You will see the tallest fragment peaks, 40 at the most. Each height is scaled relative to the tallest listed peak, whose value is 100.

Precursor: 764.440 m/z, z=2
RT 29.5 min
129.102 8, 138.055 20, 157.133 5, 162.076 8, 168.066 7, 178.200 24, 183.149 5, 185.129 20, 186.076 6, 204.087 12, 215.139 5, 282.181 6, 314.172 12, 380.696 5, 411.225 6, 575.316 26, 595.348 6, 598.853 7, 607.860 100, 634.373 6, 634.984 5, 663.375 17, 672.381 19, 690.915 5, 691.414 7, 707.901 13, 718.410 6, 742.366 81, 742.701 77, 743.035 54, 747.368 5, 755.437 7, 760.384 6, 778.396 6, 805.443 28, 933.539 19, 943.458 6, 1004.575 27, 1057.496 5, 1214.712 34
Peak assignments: 718.41 y6, 805.44 y7, 933.54 y8, 1004.58 y9, 1214.71 y11, 607.86 y11^2+, 672.38 y12^2+, 707.90 y13^2+, 185.13 b2, 314.17 b3, 411.23 b4, 595.35 b6, 634.37 b12^2+, 690.92 b13^2+, 598.85 y11-H2O^2+, 663.38 y12-H2O^2+, 157.13 a2, 755.44 precursor-H2O^2+, 215.14 internal TI, 282.18 internal PIA, 691.41 b13^2+ isotope
First choice: IAEPIAKSTVRTIE, probability 99%
Molecular formula: C67H118N18O22
Matched intensity: 49%
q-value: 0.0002
Protein: Delta-aminolevulinic acid dehydratase (LOC112289158, A0A7I4ADV1)
Position in protein: 107-120
Species: Physcomitrium patens
Measured neutral mass: 1526.865 Da
Order not fixed by the main ion series: T9-T12

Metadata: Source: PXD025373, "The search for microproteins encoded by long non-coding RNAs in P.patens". The sample was obtained from Physcomitrium patens. No protease was used to prepare these peptides. MS/MS on Q Exactive HF, fragmentation by HCD.